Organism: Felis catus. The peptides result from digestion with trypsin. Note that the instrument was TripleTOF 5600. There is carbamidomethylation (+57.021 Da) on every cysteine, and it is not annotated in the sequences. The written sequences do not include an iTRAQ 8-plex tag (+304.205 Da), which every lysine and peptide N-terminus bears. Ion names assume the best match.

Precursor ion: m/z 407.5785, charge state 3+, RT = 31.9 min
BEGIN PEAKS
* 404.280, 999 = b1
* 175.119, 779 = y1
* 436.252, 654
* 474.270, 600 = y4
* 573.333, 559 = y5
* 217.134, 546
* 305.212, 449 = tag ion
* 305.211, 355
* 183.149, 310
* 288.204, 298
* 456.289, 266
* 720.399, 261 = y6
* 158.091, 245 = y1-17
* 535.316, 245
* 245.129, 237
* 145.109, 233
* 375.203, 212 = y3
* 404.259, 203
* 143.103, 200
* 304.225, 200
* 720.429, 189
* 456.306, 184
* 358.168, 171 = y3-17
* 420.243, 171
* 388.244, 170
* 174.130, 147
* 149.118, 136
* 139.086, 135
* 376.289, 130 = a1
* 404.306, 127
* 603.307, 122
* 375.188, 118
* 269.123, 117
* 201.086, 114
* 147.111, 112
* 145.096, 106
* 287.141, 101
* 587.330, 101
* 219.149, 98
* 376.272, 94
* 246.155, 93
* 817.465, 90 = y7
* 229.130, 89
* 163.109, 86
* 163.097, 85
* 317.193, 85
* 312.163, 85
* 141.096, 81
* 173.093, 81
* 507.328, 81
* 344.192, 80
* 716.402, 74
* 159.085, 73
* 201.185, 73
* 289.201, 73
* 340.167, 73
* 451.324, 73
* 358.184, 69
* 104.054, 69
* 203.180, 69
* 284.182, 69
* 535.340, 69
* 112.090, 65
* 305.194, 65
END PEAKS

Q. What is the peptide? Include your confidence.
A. VPFVVAER 0.99

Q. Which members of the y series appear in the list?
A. y1, y3, y4, y5, y6 and y7.

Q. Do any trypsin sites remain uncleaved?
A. Missed sites: 0.

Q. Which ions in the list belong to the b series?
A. b1.